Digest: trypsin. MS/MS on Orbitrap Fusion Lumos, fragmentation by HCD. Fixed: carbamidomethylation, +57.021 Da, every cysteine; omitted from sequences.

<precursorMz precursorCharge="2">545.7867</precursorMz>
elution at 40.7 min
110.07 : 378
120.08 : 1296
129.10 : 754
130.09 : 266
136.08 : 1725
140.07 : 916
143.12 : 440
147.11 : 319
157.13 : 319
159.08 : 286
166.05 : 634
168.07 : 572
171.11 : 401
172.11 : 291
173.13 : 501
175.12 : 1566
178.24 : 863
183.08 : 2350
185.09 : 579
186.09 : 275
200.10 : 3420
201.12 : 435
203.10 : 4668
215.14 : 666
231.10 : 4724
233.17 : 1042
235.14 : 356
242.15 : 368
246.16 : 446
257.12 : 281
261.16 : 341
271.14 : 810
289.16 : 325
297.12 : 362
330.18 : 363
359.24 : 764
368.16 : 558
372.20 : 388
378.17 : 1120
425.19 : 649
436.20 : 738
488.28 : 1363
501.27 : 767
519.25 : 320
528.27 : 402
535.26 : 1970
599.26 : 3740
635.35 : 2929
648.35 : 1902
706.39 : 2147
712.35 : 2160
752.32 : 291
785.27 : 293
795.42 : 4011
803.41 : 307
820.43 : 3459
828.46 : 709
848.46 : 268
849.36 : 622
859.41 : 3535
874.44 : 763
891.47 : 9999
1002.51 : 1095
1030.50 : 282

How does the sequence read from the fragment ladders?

The neutral mass of the precursor (m/z 545.7867, 2+) is 1089.559 Da.

Beginning at water plus a proton (19.018), read the y ions from the C-terminus:
y1 175.12: +156.10 = R
y2 246.16: +71.04 = A
y3 359.24: +113.08 = L/I
y4 488.28: +129.04 = E
y5 635.35: +147.07 = F
y6 706.39: +71.04 = A
y7 820.43: +114.04 = N
y8 891.47: +71.04 = A
From the last y ion up to MH+: 199.10 = a gap that fits A + Q (order open)

The b series is read from the N-terminus and starts from a proton (1.007):
b2 200.10: +199.09 = a gap that fits A + Q (order open)
b3 271.14: +71.04 = A

What the steps support is [199.09 Da]ANAFELAR; they leave the rest open. L stands for leucine or isoleucine, which have the same mass.

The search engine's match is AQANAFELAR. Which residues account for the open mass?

The gap of 199.09 is AQ, calculated 199.096.
The peptide's calculated mass is 1089.557 Da.

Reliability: near certain, 99%
Peak identities: 175.12 y1, 246.16 y2, 359.24 y3, 488.28 y4, 635.35 y5, 706.39 y6, 820.43 y7, 891.47 y8, 200.10 b2, 271.14 b3, 803.41 y7-NH3, 874.44 y8-NH3, 1002.51 y9-NH3, 501.27 y9-H2O++, 183.08 b2-NH3, 368.16 b4-NH3, 172.11 a2, 186.09 internal AN, 257.12 internal ANA, 120.08 imm F
Likely also present: TEFLYM[Oxidation]NR/2 at m/z 545.26, with 231.10 b2, 289.16 y2, 378.17 b3, 436.20 y3, 599.26 y4, 712.35 y5, 859.41 y6